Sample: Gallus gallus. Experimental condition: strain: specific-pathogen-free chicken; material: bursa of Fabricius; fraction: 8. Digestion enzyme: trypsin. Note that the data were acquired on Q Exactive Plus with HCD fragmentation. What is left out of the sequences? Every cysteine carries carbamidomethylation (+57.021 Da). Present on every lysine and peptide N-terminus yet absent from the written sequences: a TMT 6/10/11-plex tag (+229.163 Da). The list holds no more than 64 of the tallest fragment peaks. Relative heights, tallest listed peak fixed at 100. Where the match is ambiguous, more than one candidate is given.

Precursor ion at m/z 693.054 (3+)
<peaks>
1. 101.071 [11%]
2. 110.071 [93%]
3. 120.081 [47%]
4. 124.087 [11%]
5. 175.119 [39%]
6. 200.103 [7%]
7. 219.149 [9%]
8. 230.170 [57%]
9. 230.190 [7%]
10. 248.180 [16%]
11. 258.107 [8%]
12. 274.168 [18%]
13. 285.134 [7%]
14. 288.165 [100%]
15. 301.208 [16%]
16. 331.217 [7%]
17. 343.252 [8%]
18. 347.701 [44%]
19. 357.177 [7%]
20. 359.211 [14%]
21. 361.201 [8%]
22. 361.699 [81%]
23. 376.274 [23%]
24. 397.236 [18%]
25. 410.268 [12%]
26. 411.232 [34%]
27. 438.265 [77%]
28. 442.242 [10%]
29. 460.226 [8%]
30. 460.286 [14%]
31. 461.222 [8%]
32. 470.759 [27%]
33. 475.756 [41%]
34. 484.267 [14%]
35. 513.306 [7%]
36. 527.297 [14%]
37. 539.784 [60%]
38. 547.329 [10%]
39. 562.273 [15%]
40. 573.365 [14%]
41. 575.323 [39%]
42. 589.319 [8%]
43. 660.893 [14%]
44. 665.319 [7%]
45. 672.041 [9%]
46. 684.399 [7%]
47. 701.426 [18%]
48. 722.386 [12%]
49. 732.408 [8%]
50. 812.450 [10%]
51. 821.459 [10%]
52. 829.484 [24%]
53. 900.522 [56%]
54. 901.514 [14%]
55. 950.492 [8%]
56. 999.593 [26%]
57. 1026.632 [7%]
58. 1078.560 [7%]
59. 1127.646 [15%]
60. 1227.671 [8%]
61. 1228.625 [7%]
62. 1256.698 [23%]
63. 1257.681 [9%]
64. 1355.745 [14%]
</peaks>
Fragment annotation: imm(Q) 101.071 | imm(H) 110.071 | imm(F) 120.081 | y1 175.119 | int(AQ) 200.103 | intact tag 230.170 | int(EQ) 258.107 | int(HF) 285.134 | b3^2 288.165 | b1 301.208 | int(VEQ) 357.177 | b4^2 361.699 | a2 410.268 | b5^2 411.232 | b2 438.265 | y4 460.286 | b6^2 475.756 | b7^2 539.784 | a3 547.329 | y5 573.365 | b3 575.323 | b8^2 589.319 | y6-NH3 684.399 | y6 701.426 | b4 722.386 | y7-NH3 812.450 | b5 821.459 | y7 829.484 | y8 900.522 | b6 950.492 | y9 999.593 | b7 1078.560 | y10 1127.646 | y11 1256.698 | y12 1355.745
Best match: AHHFVEQVAQQLTLAR (prob. 99%)
PTMs: only the fixed ones | Cleavages seen: 13 of 15 | Source protein: Collagen alpha-2(VI) chain (COL6A2, P15988) | Location: 852-867 | Organism: Gallus gallus | Neutral mass: 2076.140 Da | Order not shown by the fragments: T13-A15